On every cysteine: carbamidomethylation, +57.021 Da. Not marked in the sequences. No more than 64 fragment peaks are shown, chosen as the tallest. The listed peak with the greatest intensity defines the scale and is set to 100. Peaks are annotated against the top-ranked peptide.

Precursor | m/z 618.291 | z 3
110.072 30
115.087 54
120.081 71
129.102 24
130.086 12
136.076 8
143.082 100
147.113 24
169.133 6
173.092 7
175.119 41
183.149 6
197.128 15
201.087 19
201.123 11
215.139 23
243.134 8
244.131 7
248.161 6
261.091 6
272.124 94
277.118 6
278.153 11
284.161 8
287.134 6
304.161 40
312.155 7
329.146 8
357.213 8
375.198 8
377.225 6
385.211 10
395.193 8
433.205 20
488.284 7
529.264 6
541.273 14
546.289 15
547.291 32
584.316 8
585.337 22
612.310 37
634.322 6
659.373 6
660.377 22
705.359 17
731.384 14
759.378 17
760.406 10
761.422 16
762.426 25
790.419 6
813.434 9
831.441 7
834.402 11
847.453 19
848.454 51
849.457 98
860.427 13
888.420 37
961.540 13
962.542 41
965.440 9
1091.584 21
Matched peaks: 147.113: y(1) +K, 278.153: y(2) +M, 377.225: y(3) +V, 634.322: y(5) +EQ, 705.359: y(6) +A, 834.402: y(7) +E, 965.440: y(8) +M, 541.273: b(5), 612.310: b(6) +A, 759.378: b(7) +F, 888.420: b(8) +E, 129.102: y(1)-18, 130.086: y(1)-17, 584.316: a(6), 731.384: a(7), 860.427: a(8), 329.146: internal-AEQ, 120.081: immonium F
Proposed peptides:
#1 RPASEAFEMEAEQVMK (99%)
Molecular formula: C78H125N21O27S2
Intensity explained: 26%
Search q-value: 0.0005
Protein: CD2 antigen cytoplasmic tail-binding protein 2 homolog (LOC118274300, A0A2H1VR29)
Taxon: Spodoptera frugiperda
Precursor neutral mass: 1851.851 Da
Order not fixed by the main ion series: R1-E5, E12-Q13

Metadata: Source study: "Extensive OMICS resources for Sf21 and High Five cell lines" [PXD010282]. The study's record names Spodoptera frugiperda and Trichoplusia ni. Peptides were generated by digestion with trypsin. Note that fragments of known charge are reported as if singly charged.